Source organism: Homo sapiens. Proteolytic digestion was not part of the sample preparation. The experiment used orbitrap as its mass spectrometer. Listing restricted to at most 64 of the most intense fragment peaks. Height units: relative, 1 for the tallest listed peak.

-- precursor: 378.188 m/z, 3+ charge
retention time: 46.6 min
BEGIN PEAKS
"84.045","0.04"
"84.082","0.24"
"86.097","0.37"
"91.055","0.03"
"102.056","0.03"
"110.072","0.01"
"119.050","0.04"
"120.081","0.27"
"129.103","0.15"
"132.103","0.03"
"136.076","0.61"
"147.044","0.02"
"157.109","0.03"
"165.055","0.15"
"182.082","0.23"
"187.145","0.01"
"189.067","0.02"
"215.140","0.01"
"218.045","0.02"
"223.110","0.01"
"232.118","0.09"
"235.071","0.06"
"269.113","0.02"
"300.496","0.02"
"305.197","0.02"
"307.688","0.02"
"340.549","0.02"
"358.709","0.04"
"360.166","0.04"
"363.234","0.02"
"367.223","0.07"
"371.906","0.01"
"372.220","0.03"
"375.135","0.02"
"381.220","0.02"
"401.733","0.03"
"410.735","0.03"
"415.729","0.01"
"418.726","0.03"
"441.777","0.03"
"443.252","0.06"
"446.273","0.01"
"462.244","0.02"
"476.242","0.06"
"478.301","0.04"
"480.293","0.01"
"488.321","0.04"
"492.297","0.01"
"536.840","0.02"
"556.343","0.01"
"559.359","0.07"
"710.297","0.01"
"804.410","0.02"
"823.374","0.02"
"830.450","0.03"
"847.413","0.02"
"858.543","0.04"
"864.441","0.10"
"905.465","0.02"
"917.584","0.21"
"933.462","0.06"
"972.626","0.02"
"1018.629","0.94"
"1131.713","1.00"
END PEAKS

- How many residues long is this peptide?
  A total of 9 residues.

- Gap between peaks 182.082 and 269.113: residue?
  gap=87.031; residue=serine (S); residue mass=87.032

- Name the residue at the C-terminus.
  Tyrosine, Y.

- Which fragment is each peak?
  182.082 [y(1) +Y], 269.113 [y(2) +S], 307.688 [b(5)++], 381.220 [b(6)++ +F], 864.441 [b(7) +C], 476.242 [b(8)++ +S], 372.220 [b(6)-H2O++], 847.413 [b(7)-NH3], 933.462 [b(8)-H2O], 84.082 [imm(K-NH3)], 86.097 [imm(L/I)], 120.081 [imm(F)], 136.076 [imm(Y)]

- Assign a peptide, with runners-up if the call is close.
  KIRDTFCSY
Match confidence: near certain, 98%

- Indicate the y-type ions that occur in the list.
  y1 and y2.

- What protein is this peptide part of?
  Disco-interacting protein 2 homolog B (DIP2B, Q9P265), residues 1244 to 1252.

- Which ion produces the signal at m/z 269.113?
  The ion observed at m/z 269.113 is y(2). It represents the last 2 residues (SY), charge 1+.